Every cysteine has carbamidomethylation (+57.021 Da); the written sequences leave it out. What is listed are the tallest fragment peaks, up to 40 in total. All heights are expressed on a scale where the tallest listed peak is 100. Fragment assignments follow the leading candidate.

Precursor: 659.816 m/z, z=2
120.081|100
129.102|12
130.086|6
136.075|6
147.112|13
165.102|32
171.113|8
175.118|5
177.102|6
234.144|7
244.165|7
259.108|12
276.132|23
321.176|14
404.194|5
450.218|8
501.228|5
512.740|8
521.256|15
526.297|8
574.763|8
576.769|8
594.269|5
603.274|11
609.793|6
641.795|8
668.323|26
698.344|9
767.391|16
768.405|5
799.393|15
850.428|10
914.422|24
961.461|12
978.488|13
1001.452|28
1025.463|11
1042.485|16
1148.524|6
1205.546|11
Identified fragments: 120.081: imm F | 1001.452: y9 | 914.422: y8 | 799.393: y7 | 147.112: y1 | 129.102: y1-H2O | 603.274: y11^2+ | 1025.463: b10-H2O | 1205.546: y11 | 698.344: y6 | 574.763: y10^2+ | 526.297: y4 | 171.113: b2 | 130.086: y1-NH3 | 1148.524: y10 | 501.228: y9^2+ | 594.269: y11-H2O^2+
Candidates, best first: {"LGFSDTGDHLEK": "99%"}
Matched intensity: 51%
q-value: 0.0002
Neutral mass: 1317.617 Da
Order not fixed by the main ion series: G7-D8, H9-E11

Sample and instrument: The proteins underwent trypsin digestion. MS2 fragmentation method: HCD.